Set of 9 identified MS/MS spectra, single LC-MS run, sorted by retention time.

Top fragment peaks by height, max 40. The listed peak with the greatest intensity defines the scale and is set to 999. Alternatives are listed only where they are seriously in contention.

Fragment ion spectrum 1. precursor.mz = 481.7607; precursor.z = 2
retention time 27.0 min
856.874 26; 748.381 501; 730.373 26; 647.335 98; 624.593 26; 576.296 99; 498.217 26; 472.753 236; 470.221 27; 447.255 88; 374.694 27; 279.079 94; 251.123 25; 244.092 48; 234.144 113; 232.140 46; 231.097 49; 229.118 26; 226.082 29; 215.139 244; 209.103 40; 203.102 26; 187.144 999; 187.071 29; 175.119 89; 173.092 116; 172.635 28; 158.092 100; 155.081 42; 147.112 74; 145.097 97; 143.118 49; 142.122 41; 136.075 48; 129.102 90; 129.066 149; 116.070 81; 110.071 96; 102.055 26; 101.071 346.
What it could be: {"TLTAENVSK": "almost certain, 99%"}
Annotation:
102.06 Imm-E
129.10 y1-H2O
145.10 internal TA-CO
147.11 y1
155.08 internal TA-H2O
173.09 internal TA
187.14 a2
215.14 b2
226.08 internal EN-H2O
234.14 y2
244.09 internal EN
374.69 y7^2
447.26 y4
472.75 precursor-H2O^2
576.30 y5
647.34 y6
730.37 y7-H2O
748.38 y7

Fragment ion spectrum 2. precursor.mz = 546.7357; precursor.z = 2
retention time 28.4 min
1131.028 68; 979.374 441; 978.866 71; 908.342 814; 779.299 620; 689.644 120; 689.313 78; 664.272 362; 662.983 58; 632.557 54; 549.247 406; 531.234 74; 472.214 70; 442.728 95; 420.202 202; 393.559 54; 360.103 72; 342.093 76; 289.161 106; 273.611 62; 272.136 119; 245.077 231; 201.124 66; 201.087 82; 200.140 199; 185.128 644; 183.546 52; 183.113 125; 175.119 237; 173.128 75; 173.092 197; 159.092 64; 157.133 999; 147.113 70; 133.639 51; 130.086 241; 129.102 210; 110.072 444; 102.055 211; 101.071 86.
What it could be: {"LAEDDEMNR": "almost certain, 99%"}
Annotation:
102.06 Imm-E
157.13 a2
173.09 internal AE-CO
175.12 y1
185.13 b2
201.09 internal AE
245.08 internal ED
272.14 y2-NH3
289.16 y2
342.09 internal EDD-H2O
360.10 internal EDD
420.20 y3
531.23 y4-H2O
549.25 y4
664.27 y5
779.30 y6
908.34 y7
979.37 y8

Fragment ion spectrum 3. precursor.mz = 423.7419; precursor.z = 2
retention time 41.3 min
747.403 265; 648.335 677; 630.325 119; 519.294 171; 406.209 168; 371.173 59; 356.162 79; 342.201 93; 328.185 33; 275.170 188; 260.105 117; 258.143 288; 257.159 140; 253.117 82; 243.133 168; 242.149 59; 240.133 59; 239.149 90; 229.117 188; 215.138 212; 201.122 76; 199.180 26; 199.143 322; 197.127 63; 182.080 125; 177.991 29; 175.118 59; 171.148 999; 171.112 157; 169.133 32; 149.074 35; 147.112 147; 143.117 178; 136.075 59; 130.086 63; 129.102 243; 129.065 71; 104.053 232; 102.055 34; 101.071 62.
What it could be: {"VVELMQK": "almost certain, 99%"}
Annotation:
101.07 Imm-Q
102.06 Imm-E
104.05 Imm-M
129.10 y1-H2O
130.09 y1-NH3
147.11 y1
171.15 a2
199.14 b2
201.12 internal VE-CO
215.14 internal EL-CO
229.12 internal VE
243.13 internal EL
257.16 y2-H2O
258.14 y2-NH3
260.11 internal MQ
275.17 y2
328.19 b3
342.20 internal VEL
406.21 y3
519.29 y4
630.33 y5-H2O
648.34 y5
747.40 y6

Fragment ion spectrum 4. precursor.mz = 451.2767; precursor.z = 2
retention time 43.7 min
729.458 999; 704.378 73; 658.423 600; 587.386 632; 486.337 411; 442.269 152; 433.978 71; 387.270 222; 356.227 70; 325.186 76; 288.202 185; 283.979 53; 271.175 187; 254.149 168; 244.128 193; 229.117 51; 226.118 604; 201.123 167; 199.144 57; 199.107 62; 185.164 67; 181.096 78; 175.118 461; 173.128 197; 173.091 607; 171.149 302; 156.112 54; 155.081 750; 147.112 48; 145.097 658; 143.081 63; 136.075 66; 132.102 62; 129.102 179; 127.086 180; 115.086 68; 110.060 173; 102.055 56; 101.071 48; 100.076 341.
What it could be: {"ATAATVVLR": "almost certain, 99%"}
Annotation:
115.09 internal AA-CO
143.08 internal AA
145.10 a2
155.08 b2-H2O
171.15 internal VV-CO
173.09 b2
173.13 internal TV-CO
175.12 y1
199.14 internal VV
201.12 internal TV
226.12 b3-H2O
244.13 b3
271.18 y2-NH3
288.20 y2
356.23 y7-H2O^2
387.27 y3
442.27 precursor-H2O^2
486.34 y4
587.39 y5
658.42 y6
729.46 y7

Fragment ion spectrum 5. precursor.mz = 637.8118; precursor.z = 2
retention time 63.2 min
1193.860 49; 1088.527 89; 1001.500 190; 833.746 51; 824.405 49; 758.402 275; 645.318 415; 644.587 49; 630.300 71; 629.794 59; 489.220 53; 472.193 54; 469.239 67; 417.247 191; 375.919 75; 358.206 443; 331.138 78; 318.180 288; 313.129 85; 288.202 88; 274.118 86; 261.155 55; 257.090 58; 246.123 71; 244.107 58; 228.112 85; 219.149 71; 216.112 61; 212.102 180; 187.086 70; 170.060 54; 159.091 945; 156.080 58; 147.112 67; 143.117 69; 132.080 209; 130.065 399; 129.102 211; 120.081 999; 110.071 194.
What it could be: {"WSGWIGTEPNK": "almost certain, 99%"}
Annotation:
129.10 y1-H2O
147.11 y1
159.09 Imm-W
212.10 internal PN
216.11 internal GW-CO
244.11 internal GW
246.12 a2
261.16 y2
274.12 b2
313.13 b3-H2O
331.14 b3
358.21 y3
469.24 y4-H2O
630.30 b5
645.32 y6
758.40 y7
1001.50 y9
1088.53 y10

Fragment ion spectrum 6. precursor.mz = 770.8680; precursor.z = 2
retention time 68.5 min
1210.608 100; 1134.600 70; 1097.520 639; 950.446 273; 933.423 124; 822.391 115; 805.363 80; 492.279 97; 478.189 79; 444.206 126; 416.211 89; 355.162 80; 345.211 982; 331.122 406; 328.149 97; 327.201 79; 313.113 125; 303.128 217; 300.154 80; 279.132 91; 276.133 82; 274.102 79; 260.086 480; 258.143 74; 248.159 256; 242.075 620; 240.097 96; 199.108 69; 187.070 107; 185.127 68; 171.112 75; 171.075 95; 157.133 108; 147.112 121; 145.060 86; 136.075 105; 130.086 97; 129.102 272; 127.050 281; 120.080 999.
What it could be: {"GSDALFQQDSFPTK": "almost certain, 99%"}
Annotation:
120.08 Imm-F
127.05 b2-H2O
129.10 y1-H2O
130.09 y1-NH3
145.06 b2
147.11 y1
157.13 internal AL-CO
171.11 internal PT-CO
185.13 internal AL
187.07 internal DA
199.11 internal PT
242.08 b3-H2O
248.16 y2
260.09 b3
274.10 internal SDA
276.13 internal FQ
300.15 internal DAL
303.13 a4
313.11 b4-H2O
327.20 y3-H2O
331.12 b4
345.21 y3
416.21 a5
444.21 b5
478.19 internal QDSF
492.28 y4
805.36 y7-NH3
822.39 y7
933.42 y8-NH3
950.45 y8
1097.52 y9
1210.61 y10

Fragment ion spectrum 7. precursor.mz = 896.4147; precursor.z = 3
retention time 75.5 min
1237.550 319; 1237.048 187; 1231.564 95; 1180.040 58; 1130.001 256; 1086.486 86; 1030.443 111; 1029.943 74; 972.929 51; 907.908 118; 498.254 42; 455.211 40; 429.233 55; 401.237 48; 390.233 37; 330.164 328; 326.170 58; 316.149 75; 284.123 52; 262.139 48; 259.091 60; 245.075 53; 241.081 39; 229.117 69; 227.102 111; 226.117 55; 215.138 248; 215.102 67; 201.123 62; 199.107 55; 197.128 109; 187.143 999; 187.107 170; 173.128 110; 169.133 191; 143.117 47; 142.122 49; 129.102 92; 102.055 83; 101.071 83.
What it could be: {"TIDVSLDEPVEEEPEIEEEDKDK": "highly likely, 90%"}
Annotation:
102.06 Imm-E
129.10 y1-H2O
173.13 internal SL-CO
187.11 y3-NH3^2
187.14 a2
197.13 b2-H2O
199.11 internal EP-CO
201.12 internal SL
215.10 internal DV
215.14 b2
227.10 internal EP
229.12 internal ID
241.08 internal EE-H2O
245.08 internal DE
259.09 internal EE
262.14 y2
316.15 internal SLD
326.17 internal EPV
330.16 b3
390.23 y3
401.24 a4
429.23 b4
455.21 internal LDEP
498.25 b5-H2O
907.91 y15^2
1029.94 y17^2
1030.44 y17^2 M+1
1086.49 y18^2
1130.00 y19^2
1231.56 y10
1237.05 y21^2
1237.55 y21^2 M+1

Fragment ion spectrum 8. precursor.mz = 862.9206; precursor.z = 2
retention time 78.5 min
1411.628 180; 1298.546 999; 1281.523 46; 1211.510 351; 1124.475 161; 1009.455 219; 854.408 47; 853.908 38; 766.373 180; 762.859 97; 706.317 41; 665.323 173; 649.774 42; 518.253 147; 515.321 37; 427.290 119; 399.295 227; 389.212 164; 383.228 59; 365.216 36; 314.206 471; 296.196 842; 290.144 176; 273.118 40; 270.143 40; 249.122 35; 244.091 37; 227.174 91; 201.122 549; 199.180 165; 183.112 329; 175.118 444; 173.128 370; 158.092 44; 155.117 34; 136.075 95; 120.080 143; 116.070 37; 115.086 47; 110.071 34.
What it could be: {"ISLISSDNETFEVDR": "almost certain, 99%"}
Annotation:
120.08 Imm-F
158.09 y1-NH3
173.13 a2
175.12 y1
183.11 b2-H2O
199.18 internal LI-CO
201.12 b2
227.17 internal LI
244.09 internal NE
249.12 internal TF
273.12 y2-NH3
290.14 y2
296.20 b3-H2O
314.21 b3
389.21 y3
399.30 a4
427.29 b4
518.25 y4
649.77 y11^2
665.32 y5
706.32 y12^2
762.86 y13^2
766.37 y6
853.91 precursor-H2O^2
854.41 precursor-NH3^2
1009.46 y8
1124.48 y9
1211.51 y10
1281.52 y11-NH3
1298.55 y11
1411.63 y12

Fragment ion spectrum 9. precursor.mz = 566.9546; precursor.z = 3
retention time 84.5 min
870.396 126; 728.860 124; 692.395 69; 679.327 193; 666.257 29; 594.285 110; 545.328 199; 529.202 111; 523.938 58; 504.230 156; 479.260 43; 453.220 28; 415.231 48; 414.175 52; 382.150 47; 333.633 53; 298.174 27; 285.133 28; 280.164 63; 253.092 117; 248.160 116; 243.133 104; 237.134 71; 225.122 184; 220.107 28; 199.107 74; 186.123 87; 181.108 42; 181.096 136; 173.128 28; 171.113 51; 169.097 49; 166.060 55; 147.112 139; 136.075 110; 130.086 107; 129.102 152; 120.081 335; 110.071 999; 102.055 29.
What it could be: {"(ac)-SIVHDFEHFPTVTK": "almost certain, 99%"}
Annotation:
102.06 a1
110.07 Imm-H
120.08 Imm-F
129.10 y1-H2O
130.09 y1-NH3
147.11 y1
171.11 internal PT-CO
181.10 internal PT-H2O
199.11 internal PT
225.12 b2-H2O
237.13 internal VH
243.13 b2
248.16 y2
253.09 internal HD
280.16 internal PTV-H2O
285.13 internal HF
298.17 internal PTV
414.18 internal FEH
415.23 y7^2
453.22 y11^3
479.26 b4
504.23 b8^2
523.94 y13^3
529.20 internal HDFE
545.33 y5
594.29 b5
679.33 y11^2
692.40 y6
728.86 y12^2
870.40 b7

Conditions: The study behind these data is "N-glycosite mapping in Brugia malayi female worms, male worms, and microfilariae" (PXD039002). The sample comes from Brugia malayi. Recorded for this sample: material: whole worms; time: adult female; treatment: PNGase F deglycosylation in 18O water; extract: total tryptic peptides (no enrichment). The proteins underwent trypsin digestion. Acquisition details: instrument Q Exactive, fragmentation HCD.